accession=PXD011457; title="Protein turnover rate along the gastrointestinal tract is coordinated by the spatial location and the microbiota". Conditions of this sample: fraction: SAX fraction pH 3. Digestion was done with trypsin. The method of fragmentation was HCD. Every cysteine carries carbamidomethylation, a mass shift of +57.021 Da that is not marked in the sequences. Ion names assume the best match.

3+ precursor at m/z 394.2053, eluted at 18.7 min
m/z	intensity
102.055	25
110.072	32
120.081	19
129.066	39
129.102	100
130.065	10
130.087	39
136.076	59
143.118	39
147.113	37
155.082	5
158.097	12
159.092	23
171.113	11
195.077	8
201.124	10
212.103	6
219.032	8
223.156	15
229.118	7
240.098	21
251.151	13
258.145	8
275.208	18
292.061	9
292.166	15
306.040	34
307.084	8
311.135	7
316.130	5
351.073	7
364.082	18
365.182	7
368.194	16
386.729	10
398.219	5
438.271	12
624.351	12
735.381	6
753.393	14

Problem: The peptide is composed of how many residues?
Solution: 9 residues.

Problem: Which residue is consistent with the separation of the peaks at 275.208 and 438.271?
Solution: Gap 163.063: tyrosine (Y), residue mass 163.063.

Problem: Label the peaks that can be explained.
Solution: 102.06 is a1, 129.10 is y1-H2O, 130.09 is y1-NH3, 136.08 is immonium Y, 147.11 is y1, 159.09 is immonium W, 240.10 is b2-H2O, 275.21 is y2, 311.14 is b3-H2O, 368.19 is y5-H2O 2+, 438.27 is y3, 624.35 is y4, 735.38 is y5-H2O, 753.39 is y5

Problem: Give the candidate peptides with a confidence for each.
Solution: EQAVEWYKK (99%)

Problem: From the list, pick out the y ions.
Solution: y1, y2, y3, y4 and y5.

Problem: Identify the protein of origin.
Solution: Spastin (Spast, Q9QYY8), residues 141 to 149.

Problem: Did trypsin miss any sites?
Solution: Yes, 1; the enzyme did not cut after K8.

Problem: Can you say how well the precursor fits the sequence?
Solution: The error is +1.4 ppm relative to the theoretical m/z of 394.2048.